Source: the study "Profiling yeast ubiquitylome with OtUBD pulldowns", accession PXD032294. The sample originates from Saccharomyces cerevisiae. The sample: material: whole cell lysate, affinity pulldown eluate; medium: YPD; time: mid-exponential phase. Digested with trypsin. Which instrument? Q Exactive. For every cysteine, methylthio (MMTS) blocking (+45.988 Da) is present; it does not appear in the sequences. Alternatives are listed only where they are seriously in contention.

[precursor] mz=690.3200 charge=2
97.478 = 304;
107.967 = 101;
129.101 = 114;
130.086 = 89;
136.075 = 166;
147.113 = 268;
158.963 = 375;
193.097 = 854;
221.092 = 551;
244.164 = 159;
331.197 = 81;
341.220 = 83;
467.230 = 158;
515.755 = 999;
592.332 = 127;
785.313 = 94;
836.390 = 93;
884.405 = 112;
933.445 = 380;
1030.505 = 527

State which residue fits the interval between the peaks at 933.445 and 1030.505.
The gap amounts to 97.060; the matching residue is proline (P) at residue mass 97.053.

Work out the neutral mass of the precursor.
Subtract 1.00728 from the m/z and multiply the result by 2: 1378.625 Da.

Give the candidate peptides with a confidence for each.
GYEPPDESSTAVK
Certainty: high, 99%

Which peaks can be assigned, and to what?
147.113 is y1; 592.332 is y6; 933.445 is y9; 467.230 is y9 2+; 1030.505 is y10; 515.755 is y10 2+; 221.092 is b2; 129.101 is y1-H2O; 130.086 is y1-NH3; 193.097 is a2; 136.075 is immonium Y

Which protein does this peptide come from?
U2 snRNP component HSH155 (HSH155, P49955), residues 105 to 117.

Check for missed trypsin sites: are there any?
No site was missed.

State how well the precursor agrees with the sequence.
Theory gives m/z 690.3199; the error is then +0.2 ppm.